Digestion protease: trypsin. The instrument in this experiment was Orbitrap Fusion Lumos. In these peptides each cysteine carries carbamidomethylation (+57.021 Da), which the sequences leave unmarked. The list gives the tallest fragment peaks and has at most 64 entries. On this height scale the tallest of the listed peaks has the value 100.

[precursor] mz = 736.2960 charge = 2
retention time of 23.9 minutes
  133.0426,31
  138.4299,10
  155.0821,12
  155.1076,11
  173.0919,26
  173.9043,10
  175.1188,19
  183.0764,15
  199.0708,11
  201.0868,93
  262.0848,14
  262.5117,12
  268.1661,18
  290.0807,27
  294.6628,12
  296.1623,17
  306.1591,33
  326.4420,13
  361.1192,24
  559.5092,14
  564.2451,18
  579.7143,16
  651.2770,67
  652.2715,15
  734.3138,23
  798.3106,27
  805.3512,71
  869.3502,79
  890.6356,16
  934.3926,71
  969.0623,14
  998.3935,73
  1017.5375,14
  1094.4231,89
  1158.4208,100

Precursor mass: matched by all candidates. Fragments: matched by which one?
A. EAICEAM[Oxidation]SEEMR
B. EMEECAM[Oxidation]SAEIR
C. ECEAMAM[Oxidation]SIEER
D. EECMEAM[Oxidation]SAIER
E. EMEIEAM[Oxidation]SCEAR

Candidate A.

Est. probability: 0.99
Ion assignments:
133.0426	imm(C(cam))
173.0919	a2
175.1188	y1
183.0764	b2-H2O
201.0868	b2
262.0848	internal CE-CO
290.0807	internal CE
296.1623	b3-H2O
306.1591	y2
361.1192	internal CEA
564.2451	y4
579.7143	y9 2+
651.2770	y5
734.3138	y6-CH4SO
798.3106	y6
805.3512	y7-CH4SO
869.3502	y7
934.3926	y8-CH4SO
998.3935	y8
1094.4231	y9-CH4SO
1158.4208	y9